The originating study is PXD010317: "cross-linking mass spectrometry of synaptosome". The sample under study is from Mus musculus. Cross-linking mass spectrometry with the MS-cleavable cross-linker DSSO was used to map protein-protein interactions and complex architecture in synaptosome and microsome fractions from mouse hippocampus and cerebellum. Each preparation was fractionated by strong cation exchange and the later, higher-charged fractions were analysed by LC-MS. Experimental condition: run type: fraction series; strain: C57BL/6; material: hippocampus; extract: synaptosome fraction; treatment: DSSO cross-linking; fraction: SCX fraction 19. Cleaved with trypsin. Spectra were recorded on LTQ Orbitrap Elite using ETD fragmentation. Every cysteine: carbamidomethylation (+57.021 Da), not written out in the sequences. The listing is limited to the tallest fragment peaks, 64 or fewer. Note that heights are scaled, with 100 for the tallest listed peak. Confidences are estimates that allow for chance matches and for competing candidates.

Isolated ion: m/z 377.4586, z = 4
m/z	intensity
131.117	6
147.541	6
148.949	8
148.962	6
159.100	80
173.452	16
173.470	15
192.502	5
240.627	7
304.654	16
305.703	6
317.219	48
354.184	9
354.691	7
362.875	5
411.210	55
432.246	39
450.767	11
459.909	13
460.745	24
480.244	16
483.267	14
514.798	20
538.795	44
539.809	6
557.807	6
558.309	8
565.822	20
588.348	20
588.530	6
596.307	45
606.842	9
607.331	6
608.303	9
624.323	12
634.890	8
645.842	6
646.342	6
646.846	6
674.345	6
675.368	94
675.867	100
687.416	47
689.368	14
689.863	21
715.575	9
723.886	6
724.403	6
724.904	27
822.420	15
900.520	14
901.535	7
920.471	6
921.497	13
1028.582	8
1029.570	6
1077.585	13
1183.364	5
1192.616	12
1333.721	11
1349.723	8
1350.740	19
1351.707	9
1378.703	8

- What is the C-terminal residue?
  The residue is arginine (R).

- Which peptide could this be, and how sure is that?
  LSVDRVNVQSPHR - 99%

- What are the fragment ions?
  624.323 y5 | 159.100 z1 | 480.244 z4 | 240.627 z4++ | 608.303 z5 | 304.654 z5++ | 354.184 z6++ | 411.210 z7++ | 920.471 z8 | 460.745 z8++ | 538.795 z9++ | 596.307 z10++ | 645.842 z11++ | 689.368 z12++ | 459.909 z12+++ | 131.117 c1 | 317.219 c3 | 432.246 c4 | 588.348 c5 | 687.416 c6 | 900.520 c8 | 450.767 c8++ | 1028.582 c9 | 514.798 c9++ | 558.309 c10++ | 606.842 c11++ | 1349.723 c12 | 675.368 c12++ | 822.420 z7+H | 1077.585 z9+H | 1192.616 z10+H | 646.342 z11++ iso1 | 646.846 z11++ iso2 | 675.867 c12++ iso1 | 689.863 z12++ iso1